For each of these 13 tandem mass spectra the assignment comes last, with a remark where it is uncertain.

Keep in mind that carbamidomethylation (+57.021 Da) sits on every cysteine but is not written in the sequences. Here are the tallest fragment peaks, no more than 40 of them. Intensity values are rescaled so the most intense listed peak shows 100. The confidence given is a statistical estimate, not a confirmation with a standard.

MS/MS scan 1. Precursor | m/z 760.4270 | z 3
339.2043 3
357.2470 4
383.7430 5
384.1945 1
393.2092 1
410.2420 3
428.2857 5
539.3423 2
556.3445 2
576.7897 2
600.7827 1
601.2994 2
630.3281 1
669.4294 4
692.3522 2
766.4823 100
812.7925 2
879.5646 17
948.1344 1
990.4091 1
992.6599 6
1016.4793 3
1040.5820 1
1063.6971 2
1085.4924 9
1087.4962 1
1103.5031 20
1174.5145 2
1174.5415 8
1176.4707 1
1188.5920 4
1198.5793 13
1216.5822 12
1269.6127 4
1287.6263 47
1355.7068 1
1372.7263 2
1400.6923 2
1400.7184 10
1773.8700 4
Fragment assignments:
y7 766.48
b12 1287.63
b10 1103.50
y8 879.56
b11-H2O 1198.58
b11 1216.58
b13 1400.72
b10-H2O 1085.49
y9 992.66
y7^2 383.74
y4 428.29
y3 357.25
y6 669.43
a11 1188.59
b12-H2O 1269.61
b9 1016.48
int. PLQ 339.20
int. PLQA 410.24
b13-NH3^2 692.35
y5 556.34
y10 1063.70
Top hit: IYSN[Deamidated]HSALESLALIPLQAPLK
Confidence in the match: probable
PTMs: deamidation on N4 | Calculated mass: 2278.2573 Da | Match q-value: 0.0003 | Order taken from the database: I1-E9, P19-K21

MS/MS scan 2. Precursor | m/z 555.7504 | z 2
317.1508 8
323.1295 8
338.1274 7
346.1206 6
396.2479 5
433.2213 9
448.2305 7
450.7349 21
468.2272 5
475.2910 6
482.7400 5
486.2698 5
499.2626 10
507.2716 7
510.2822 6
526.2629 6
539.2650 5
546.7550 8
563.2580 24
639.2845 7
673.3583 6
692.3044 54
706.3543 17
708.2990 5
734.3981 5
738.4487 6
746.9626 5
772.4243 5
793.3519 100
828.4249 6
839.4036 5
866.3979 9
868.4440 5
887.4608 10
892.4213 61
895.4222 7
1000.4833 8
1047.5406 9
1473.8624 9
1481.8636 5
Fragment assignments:
y6 793.35
y7 892.42
y5 692.30
y4 563.26
y3 448.23
Top hit: SMVTEDLCR
Confidence in the match: secure
PTMs: only the fixed ones | Calculated mass: 1109.4845 Da | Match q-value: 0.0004 | Cleavage: one end was not made by the enzyme | Order taken from the database: S1-M2, L7-R9

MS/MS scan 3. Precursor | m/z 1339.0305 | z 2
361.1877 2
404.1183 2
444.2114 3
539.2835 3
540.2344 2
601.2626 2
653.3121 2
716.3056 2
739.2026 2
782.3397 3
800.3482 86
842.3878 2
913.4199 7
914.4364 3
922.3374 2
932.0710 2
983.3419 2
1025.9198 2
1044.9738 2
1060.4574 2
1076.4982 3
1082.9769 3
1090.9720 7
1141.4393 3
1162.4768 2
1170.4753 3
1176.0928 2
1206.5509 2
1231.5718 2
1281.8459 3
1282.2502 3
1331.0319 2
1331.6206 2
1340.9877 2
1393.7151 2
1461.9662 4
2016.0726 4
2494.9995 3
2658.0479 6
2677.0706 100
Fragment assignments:
p 2677.07
y7 800.35
y8 913.42
y7-H2O 782.34
y9 1076.50
y5 540.23
Top hit: MSCMDNKDGSCSVEYIPYEAGTY
Confidence in the match: uncertain

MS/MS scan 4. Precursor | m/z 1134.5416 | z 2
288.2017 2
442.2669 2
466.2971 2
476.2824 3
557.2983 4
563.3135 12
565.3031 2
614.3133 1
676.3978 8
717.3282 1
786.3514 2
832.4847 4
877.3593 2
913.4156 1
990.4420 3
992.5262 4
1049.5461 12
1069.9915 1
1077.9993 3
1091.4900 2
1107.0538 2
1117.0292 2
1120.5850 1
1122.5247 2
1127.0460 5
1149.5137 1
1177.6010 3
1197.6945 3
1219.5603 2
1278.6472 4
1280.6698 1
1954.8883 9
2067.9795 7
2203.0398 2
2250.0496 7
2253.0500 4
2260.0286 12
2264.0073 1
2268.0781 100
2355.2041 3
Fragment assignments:
p 2268.08
y10 1049.55
y5 563.31
y18 1954.89
y6 676.40
y19 2067.98
y8 832.48
b5 557.30
y13 1278.65
y9 992.53
y12 1177.60
y20^2 1078.00
b8 990.44
y4 476.28
b4 442.27
y2 288.20
b9 1091.49
b11 1219.56
b7 877.36
y11 1120.59
b6 717.33
Top hit: LSLQN[Deamidated]CCLTGAGCGVLSSTLR
Confidence in the match: probable
PTMs: deamidation on N5 | Calculated mass: 2267.0708 Da | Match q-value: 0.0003 | Order taken from the database: G14-V15, S18-T19, L20-R21

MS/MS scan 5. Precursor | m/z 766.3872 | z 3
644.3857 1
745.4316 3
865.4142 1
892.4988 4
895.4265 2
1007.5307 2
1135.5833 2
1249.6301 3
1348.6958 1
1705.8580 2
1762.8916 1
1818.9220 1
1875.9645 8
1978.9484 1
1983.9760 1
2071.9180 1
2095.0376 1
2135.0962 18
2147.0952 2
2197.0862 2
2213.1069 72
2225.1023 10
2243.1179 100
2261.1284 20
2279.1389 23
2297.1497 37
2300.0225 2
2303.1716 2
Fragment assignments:
p 2297.15
y16 1875.96
y7 892.50
y10 1249.63
y6 745.43
y9 1135.58
y8 1007.53
y14 1705.86
y15 1818.92
y5 644.39
y11 1348.70
Top hit: MK[Hex]GLIDEVNQDFTNRINK
Confidence in the match: outside chance

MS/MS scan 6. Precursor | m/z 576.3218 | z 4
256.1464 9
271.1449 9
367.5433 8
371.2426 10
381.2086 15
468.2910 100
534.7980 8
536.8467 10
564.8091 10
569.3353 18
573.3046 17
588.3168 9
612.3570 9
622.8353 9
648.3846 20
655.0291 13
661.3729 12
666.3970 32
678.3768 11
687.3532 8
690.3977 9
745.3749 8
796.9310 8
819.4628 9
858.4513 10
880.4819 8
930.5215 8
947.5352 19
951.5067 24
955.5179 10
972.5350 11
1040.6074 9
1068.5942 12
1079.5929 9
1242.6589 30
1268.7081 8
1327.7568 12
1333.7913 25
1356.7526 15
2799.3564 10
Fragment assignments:
y4 468.29
y6 666.40
b11 1242.66
b8 951.51
y6-H2O 648.38
y9 947.54
y5 569.34
b10^2 573.30
b12^2 678.38
y3 371.24
b16-H2O^2 858.45
y9-NH3 930.52
Top hit: SSILQHERPPPLPTT[Dehydrated]PTPVPR
Confidence in the match: outside chance
Alternatives: SSILQHERPPPLPT[Dehydrated]TPTPVPR (outside chance)

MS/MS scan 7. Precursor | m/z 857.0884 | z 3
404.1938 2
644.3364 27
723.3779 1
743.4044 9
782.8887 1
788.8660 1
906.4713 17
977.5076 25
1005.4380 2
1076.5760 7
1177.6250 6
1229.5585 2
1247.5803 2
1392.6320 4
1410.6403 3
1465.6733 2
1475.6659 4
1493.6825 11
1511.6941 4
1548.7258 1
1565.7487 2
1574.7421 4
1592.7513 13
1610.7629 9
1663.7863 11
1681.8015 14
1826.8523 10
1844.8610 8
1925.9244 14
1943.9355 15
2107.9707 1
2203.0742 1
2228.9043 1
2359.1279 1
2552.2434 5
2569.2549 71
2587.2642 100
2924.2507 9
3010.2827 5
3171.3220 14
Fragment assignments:
p 2569.25
y6 644.34
y9 977.51
y8 906.47
b17 1925.92
b14 1592.75
b15 1663.79
b13 1493.68
b16 1826.85
y7 743.40
y10 1076.58
b12-H2O 1392.63
b14-H2O 1574.74
b13-H2O 1475.67
b12 1410.64
b11 1247.58
b11-H2O 1229.56
b6 723.38
Top hit: KTHIQDNHDGTYT[Dehydrated]VAYVPDVTGR
Confidence in the match: outside chance
Alternatives: KTHIQDNHDGT[Dehydrated]YTVAYVPDVTGR (outside chance); KTHIQDNHD[Dehydrated]GTYTVAYVPDVTGR (outside chance)

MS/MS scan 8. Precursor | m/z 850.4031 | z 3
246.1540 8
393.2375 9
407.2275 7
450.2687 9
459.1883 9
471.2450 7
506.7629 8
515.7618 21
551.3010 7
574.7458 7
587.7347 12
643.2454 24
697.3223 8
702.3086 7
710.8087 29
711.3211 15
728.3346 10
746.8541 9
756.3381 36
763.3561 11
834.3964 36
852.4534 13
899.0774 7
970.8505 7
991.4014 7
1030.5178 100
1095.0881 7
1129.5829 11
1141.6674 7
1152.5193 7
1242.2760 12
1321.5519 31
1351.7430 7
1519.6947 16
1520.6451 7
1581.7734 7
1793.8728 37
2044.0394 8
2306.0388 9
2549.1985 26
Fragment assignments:
y10 1030.52
y17 1793.87
y8 834.40
b6 756.34
b11 1321.55
b12^2 710.81
p 2549.20
b5 643.25
y10^2 515.76
b13 1519.69
b10^2 587.73
y7 763.36
y11 1129.58
a6 728.33
y4-NH3 459.19
y2 246.15
y19 2044.04
y10-H2O^2 506.76
b12-NH3^2 702.31
b21^2 1152.52
Top hit: FNDEHIPDSPFVVPVASLSDDAR with a sodium ion in place of a proton (+21.982 Da); the site is not settled
Confidence in the match: uncertain

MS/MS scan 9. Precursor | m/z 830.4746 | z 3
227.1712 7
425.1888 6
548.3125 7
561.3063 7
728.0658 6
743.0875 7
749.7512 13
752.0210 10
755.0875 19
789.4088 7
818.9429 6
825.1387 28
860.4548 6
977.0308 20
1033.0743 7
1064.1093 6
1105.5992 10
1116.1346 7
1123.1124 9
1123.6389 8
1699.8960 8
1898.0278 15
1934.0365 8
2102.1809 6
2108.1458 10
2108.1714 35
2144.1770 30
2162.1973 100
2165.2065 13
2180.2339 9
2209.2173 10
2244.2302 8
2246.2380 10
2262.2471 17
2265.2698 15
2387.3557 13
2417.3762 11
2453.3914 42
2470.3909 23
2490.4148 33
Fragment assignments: no assignments
Top hit: not identified

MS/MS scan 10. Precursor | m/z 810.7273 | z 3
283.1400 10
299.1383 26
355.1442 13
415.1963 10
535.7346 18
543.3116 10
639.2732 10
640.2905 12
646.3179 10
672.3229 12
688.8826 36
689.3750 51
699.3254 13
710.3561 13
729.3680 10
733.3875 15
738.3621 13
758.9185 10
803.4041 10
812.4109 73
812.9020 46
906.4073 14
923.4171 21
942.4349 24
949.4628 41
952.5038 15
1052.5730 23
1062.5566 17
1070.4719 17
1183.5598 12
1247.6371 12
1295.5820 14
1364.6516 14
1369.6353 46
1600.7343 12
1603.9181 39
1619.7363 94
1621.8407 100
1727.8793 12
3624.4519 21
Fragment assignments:
y8 949.46
b9-H2O 923.42
b10^2 535.73
y9 1062.56
b10 1070.47
y6 733.39
b17^2 906.41
b3-NH3 355.14
b11 1183.56
y16-H2O 1727.88
y11 1247.64
b12-H2O^2 640.29
Top hit: [Delta:H(2)C(2)]-KGCQQGQGAEINAISENTETLR
Confidence in the match: outside chance

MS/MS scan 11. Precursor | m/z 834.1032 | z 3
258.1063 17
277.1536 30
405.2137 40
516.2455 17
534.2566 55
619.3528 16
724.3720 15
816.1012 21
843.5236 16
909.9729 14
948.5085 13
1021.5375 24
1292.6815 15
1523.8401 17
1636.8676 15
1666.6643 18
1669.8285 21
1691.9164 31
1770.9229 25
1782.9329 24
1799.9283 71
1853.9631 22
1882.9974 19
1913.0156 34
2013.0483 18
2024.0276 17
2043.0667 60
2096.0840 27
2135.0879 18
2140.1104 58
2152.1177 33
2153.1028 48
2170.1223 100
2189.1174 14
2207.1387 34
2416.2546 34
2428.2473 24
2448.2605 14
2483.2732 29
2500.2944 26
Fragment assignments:
b4 534.26
b3 405.21
b17-H2O 2207.14
b2 277.15
y16 2096.08
p 2500.29
y14 1853.96
b4-H2O 516.25
y7 843.52
Top hit: YLQEIYNSNNQK[Hex]IVNLKEK
Confidence in the match: outside chance

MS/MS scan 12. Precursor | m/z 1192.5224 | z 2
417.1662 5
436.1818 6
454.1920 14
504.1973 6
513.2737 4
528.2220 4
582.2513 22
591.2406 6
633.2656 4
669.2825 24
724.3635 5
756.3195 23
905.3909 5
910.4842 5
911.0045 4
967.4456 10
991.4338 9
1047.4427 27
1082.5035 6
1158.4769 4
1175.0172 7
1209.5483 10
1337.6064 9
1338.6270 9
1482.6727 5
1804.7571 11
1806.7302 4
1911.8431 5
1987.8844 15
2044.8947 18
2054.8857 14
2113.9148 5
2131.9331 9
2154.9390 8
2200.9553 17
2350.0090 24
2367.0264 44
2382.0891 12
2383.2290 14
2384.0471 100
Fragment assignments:
p 2384.05
y11 1047.44
y7 669.28
y8 756.32
y6 582.25
b20 2044.89
b22-H2O 2200.96
b19 1987.88
y20 2054.89
y5 454.19
b9 967.45
b11 1209.55
b21 2131.93
b12 1337.61
y5-H2O 436.18
b21-H2O 2113.91
b7 724.36
y12-NH3 1158.48
Top hit: DLTSLGHNENQQGSFSSQGGSSF
Confidence in the match: secure
PTMs: none | Calculated mass: 2383.0313 Da | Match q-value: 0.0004 | Cleavage: one end was not made by the enzyme | Order taken from the database: D1-T3, S4-H7, N8-E9, N10-Q11, G13-F15, S22-F23

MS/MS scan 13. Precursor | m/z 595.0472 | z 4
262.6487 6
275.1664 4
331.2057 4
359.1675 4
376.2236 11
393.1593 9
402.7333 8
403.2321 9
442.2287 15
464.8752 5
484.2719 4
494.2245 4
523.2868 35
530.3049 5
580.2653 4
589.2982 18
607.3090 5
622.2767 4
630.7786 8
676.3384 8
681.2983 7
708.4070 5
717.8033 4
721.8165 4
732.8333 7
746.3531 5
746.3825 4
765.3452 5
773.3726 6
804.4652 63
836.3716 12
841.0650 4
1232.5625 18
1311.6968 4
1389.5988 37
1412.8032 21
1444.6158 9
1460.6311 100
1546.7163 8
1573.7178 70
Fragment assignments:
b13 1460.63
b14 1573.72
y7 804.47
b12 1389.60
y4 523.29
b5 589.30
b4 442.23
b7 836.37
y3 376.22
b11^2 630.78
b6 676.34
y7^2 402.73
b13-H2O^2 721.82
b11-NH3^2 622.28
y12 1311.70
y2 275.17
Top hit: [Delta:H(2)C(2)]-KGETFSCMVGHEALPLAFTQK
Confidence in the match: probable
PTMs: an acetaldehyde adduct on the N-terminus | Calculated mass: 2376.1606 Da | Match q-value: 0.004 | Order taken from the database: K1-T4, M8-V9, G10-H11, P15-A17, Q20-K21

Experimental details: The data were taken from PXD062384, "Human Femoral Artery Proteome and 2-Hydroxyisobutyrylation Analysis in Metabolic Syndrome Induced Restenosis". The sample is from Homo sapiens. Enzymatic digestion was performed using trypsin. Instrument | timsTOF Pro. Where isotope peaks gave a fragment's charge, it was converted to its singly charged m/z.